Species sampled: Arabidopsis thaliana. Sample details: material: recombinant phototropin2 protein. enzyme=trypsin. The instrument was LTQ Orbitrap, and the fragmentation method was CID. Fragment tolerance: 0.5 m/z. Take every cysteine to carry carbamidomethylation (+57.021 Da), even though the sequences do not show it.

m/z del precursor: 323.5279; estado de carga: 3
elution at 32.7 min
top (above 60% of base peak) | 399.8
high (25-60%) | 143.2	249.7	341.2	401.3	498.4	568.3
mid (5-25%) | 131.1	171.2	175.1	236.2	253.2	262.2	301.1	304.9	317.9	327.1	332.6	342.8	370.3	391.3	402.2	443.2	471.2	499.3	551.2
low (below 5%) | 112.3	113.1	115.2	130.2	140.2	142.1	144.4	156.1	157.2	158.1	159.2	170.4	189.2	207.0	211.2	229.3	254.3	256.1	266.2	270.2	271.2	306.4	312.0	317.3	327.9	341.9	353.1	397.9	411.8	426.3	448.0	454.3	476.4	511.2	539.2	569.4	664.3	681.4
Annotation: {"y1 +R": 175.1, "y3 +LI": 401.3, "y4 +P": 498.4, "y4^2+": 249.7, "y5^2+ +W": 342.8, "y6^2+ +N": 399.8, "b2 +GI": 171.2, "b4 +NW": 471.2, "b4^2+": 236.2, "b5 +P": 568.3, "b6 +L": 681.4, "b6^2+": 341.2, "y1-NH3": 158.1, "y2-H2O": 270.2, "y2-NH3": 271.2, "b6-NH3": 664.3, "a2": 143.2, "p-H2O^3+": 317.9, "imm. W": 159.2, "y3 M+1": 402.2, "y4 M+1": 499.3, "b5 M+1": 569.4}
Best match: GINWPLIR
Posterior probability: 99%
Molecular formula: C46H73N13O10
Theoretical neutral mass: 967.5603 Da
Precursor mass error: +1.6 ppm
Intensity explained: 67%
Bond coverage: 6 of 7
Observed mass: 967.562 Da
Order not fixed by the main ion series: G1-I2